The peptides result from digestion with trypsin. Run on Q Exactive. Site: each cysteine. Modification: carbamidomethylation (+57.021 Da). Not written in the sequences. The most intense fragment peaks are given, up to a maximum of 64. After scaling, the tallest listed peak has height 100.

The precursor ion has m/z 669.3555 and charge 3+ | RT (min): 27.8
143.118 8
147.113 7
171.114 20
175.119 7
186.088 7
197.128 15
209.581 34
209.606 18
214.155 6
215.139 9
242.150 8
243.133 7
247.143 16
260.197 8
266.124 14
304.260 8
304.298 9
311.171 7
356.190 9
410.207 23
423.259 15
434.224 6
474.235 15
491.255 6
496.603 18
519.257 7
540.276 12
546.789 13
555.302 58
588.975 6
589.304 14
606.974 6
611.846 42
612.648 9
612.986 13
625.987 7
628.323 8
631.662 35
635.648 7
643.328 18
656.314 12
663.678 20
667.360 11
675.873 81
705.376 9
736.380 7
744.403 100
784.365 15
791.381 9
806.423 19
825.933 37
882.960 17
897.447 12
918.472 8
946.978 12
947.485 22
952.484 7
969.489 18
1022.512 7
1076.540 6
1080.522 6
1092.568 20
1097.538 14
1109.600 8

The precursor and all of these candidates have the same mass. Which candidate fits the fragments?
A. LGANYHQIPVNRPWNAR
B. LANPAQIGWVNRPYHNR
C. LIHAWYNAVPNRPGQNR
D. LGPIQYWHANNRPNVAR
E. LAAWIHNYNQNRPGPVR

A - LGANYHQIPVNRPWNAR. Matched b and y ions by option: 18 for A, 2 for B, 4 for C, 4 for D and 4 for E.

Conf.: 0.99
What each peak is:
mz,ion
143.12,a2
171.11,b2
175.12,y1
186.09,int. AN
197.13,int. PV
214.16,a3
242.15,b3
266.12,int. HQ
311.17,int. PVN
356.19,b4
519.26,b5
546.79,y9-NH3(2+)
555.30,y9(2+)
588.98,y14(3+)
611.85,y10(2+)
612.65,y15(3+)
612.99,y15(3+) M+1
628.32,a6
631.66,y16(3+)
643.33,y5
656.31,b6
663.68,p-NH3(3+)
667.36,y11-NH3(2+)
675.87,y11(2+)
744.40,y12(2+)
784.37,b7
825.93,y13(2+)
882.96,y14(2+)
897.45,b8
918.47,y15(2+)
946.98,y16(2+)
947.49,y16(2+) M+1
1076.54,b10-NH3
1092.57,y9-NH3
1109.60,y9